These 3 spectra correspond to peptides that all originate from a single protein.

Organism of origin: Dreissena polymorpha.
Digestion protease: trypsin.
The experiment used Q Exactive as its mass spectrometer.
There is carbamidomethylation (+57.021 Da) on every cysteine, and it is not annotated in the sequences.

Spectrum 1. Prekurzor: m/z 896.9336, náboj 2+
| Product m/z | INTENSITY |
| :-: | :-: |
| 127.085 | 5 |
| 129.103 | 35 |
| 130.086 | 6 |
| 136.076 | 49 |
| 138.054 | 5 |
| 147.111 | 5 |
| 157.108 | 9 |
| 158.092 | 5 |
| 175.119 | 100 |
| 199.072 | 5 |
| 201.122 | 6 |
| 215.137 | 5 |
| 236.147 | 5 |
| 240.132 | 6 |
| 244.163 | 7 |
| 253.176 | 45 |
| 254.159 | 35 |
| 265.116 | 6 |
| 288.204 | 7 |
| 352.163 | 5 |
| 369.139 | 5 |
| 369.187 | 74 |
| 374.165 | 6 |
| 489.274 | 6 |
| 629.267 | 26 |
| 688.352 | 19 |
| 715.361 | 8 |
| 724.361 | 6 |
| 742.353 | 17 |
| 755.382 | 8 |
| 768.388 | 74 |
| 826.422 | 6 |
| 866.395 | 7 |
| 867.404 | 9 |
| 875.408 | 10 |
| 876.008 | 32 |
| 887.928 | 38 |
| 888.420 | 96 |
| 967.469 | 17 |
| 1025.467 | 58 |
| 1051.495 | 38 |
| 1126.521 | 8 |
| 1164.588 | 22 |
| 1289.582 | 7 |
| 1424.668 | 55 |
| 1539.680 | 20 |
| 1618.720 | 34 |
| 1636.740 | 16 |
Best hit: RPDMELPADTYLTDR
Confidence: secure
Ions assigned: Y immonium 136.08 | y(1)-H2O 157.11 | y(1)-NH3 158.09 | y(1) 175.12 | internal-LT 215.14 | b(2)-H2O 236.15 | b(2) 254.16 | internal-TY 265.12 | b(3)-NH3 352.16 | b(3) 369.19 | y(3)-NH3 374.17 | b(5) 629.27 | b(6) 742.35 | y(6) 768.39 | y(7)-NH3 866.40 | precursor-H2O++ 887.93 | precursor-NH3++ 888.42 | b(9) 1025.47 | y(9) 1051.50 | b(10) 1126.52 | y(10) 1164.59 | b(11) 1289.58 | y(12) 1424.67 | y(13) 1539.68 | b(14) 1618.72 | y(14) 1636.74

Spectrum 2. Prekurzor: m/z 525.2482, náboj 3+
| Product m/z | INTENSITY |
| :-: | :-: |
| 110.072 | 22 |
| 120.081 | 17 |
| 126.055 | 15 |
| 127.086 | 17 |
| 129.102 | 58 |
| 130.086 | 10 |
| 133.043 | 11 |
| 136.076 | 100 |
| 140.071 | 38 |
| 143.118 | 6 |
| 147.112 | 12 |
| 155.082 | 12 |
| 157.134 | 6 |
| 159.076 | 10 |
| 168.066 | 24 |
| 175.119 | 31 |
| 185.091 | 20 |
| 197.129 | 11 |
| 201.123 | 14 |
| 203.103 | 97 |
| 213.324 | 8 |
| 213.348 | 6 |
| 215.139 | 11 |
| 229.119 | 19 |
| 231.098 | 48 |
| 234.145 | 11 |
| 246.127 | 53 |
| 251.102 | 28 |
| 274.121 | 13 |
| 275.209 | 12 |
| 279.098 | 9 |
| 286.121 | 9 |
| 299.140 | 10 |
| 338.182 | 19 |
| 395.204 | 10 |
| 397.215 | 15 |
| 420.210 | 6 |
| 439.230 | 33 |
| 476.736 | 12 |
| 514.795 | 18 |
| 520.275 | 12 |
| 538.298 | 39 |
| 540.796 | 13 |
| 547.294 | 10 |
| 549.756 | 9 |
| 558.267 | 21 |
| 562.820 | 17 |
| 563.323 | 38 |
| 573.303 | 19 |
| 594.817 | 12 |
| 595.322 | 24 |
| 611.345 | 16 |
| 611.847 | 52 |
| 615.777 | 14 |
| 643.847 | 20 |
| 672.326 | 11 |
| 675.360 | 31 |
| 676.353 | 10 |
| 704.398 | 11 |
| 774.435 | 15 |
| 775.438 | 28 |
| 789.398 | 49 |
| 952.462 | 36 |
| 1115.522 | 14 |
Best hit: TELDYYNHVTYR
Confidence: secure
Ions assigned: H immonium 110.07 | Y immonium 136.08 | y(1) 175.12 | internal-VT 201.12 | a(2) 203.10 | internal-LD 229.12 | b(2) 231.10 | internal-DY-CO 251.10 | internal-DY 279.10 | y(2) 338.18 | y(6)++ 395.20 | y(3) 439.23 | y(7)++ 476.74 | y(4) 538.30 | y(8)-NH3++ 549.76 | y(8)++ 558.27 | y(9)++ 615.78 | y(10)++ 672.33 | y(5) 675.36 | y(6) 789.40 | y(7) 952.46 | y(8) 1115.52

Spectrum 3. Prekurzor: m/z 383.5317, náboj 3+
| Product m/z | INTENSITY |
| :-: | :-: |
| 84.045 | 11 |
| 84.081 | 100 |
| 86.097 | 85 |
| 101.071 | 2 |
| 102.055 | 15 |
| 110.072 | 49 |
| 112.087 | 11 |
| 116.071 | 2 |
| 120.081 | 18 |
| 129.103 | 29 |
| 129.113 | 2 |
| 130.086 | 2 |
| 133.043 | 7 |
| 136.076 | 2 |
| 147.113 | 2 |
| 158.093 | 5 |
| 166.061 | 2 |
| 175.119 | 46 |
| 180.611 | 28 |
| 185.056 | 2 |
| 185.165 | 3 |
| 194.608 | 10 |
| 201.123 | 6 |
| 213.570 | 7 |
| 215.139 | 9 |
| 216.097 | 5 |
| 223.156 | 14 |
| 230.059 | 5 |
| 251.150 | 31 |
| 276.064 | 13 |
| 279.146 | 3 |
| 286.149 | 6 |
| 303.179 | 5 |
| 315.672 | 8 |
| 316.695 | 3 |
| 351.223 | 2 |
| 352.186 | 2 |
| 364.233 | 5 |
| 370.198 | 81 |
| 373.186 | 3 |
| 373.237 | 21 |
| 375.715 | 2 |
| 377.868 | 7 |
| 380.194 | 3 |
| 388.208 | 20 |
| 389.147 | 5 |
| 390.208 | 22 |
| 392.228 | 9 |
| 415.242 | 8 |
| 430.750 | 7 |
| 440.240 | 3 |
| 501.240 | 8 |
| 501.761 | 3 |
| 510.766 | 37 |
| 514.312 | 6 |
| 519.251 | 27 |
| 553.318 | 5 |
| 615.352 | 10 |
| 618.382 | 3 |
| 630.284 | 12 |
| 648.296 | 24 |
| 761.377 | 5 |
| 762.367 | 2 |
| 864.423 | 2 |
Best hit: HIHLEESQR
Confidence: secure
Ions assigned: E-H2O immonium 84.05 | L/I immonium 86.10 | Q immonium 101.07 | E immonium 102.06 | H immonium 110.07 | R-NH3 immonium 112.09 | R immonium 129.11 | y(1)-NH3 158.09 | y(1) 175.12 | b(3)++ 194.61 | internal-SQ 216.10 | a(2) 223.16 | b(2) 251.15 | y(2)-NH3 286.15 | y(2) 303.18 | b(5)++ 315.67 | internal-IHL 364.23 | b(3)-H2O 370.20 | y(3)-NH3 373.19 | b(6)++ 380.19 | b(3) 388.21 | y(3) 390.21 | y(4)-H2O 501.24 | y(4) 519.25 | y(5)-H2O 630.28 | y(5) 648.30 | y(6) 761.38

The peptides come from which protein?
Uncharacterized protein (DPMN_109177, A0A9D4QLQ9).

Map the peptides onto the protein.
TELDYYNHVTYR (184-195), RPDMELPADTYLTDR (233-247), HIHLEESQR (489-497).

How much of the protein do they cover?
3% of the protein: 36 of 1032 residues.